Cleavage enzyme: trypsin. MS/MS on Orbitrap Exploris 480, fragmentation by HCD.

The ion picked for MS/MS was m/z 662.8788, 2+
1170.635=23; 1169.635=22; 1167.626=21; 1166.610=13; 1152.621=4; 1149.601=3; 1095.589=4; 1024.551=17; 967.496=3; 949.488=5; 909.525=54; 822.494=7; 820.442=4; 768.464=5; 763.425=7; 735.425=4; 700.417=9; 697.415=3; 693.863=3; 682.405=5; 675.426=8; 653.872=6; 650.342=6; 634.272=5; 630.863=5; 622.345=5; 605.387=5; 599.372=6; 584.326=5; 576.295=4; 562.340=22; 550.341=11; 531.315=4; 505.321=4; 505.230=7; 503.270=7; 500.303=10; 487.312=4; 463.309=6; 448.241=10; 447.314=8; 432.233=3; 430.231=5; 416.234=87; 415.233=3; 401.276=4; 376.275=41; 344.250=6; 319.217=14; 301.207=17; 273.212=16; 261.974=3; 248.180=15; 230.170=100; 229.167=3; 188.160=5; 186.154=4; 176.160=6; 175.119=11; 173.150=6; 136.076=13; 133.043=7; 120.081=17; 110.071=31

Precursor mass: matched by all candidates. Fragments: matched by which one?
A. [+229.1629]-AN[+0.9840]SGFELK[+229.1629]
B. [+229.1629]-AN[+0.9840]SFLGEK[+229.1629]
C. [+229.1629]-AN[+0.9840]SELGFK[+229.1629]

Chosen: B ([+229.1629]-AN[+0.9840]SFLGEK[+229.1629]).

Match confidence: very high, 99%
What each peak is: 120.081 (immonium F), 230.170 (whole tag), 273.212 (a1+), 301.207 (b1+), 376.275 (y1+), 416.234 (b2+), 487.312 (y2-H2O+), 503.270 (b3+), 505.321 (y2+), 562.340 (y3+), 622.345 (a4+), 650.342 (b4+), 653.872 (parent-H2O++), 675.426 (y4+), 735.425 (a5+), 763.425 (b5+), 820.442 (b6+), 822.494 (y5+), 909.525 (y6+), 949.488 (b7+), 1024.551 (y7+)